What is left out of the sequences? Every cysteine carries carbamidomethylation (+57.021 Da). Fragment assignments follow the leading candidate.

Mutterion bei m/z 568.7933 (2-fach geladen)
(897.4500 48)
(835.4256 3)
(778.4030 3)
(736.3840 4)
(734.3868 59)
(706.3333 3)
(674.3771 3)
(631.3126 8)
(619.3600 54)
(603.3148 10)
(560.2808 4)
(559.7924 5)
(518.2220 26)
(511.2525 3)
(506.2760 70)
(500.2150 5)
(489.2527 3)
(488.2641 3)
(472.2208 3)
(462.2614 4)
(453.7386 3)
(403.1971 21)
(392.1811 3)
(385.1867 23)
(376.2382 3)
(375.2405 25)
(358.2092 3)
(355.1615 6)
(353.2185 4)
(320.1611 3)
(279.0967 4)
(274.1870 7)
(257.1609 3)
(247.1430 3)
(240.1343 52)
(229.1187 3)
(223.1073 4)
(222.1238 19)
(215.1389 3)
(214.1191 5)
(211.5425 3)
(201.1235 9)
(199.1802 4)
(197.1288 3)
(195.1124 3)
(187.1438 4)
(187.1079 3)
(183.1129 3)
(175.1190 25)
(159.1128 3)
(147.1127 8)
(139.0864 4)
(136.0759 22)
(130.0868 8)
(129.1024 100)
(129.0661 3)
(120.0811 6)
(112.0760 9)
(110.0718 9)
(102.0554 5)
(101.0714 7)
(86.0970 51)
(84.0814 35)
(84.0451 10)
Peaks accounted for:
y1 +R: 175.1190
y2 +V: 274.1870
y4 +MT: 506.2760
y5 +I: 619.3600
y6 +D: 734.3868
y7 +Y: 897.4500
b2 +[Gln->pyro-Glu]-QK: 240.1343
b3 +Y: 403.1971
b4 +D: 518.2220
b5 +I: 631.3126
y2-NH3: 257.1609
y3-NH3: 358.2092
y4-H2O: 488.2641
y4-NH3: 489.2527
b2-H2O: 222.1238
b2-NH3: 223.1073
b3-H2O: 385.1867
b4-H2O: 500.2150
a1: 84.0451
a5: 603.3148
precursor-H2O²⁺: 559.7924
precursor-NH3²⁺: 560.2808
internal TV-H2O: 183.1129
internal TV: 201.1235
internal DI: 229.1187
internal YD: 279.0967
internal YDI: 392.1811
immonium K-NH3: 84.0814
immonium L/I: 86.0970
immonium Q: 101.0714
immonium Y: 136.0759
Peptide call: [Gln->pyro-Glu]-QKYDIMTVR
ID confidence: 99%
Mods: cyclisation to pyroglutamate on the N-terminus
Formula: C50H81N13O15S
Share of listed intensity explained: 70%
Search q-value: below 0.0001
Protein: Isoform B1e16 of Troponin T, fast skeletal muscle (Tnnt3, Q9QZ47-7)
Protein positions: 220-228
Neutral mass: 1135.572 Da
Order taken from the database: Q1-K2, M6-T7

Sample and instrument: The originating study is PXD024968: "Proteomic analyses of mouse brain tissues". The biological material was derived from Mus musculus. Digested with trypsin. The fragmentation method was HCD, and the measurements were made on Q Exactive HF.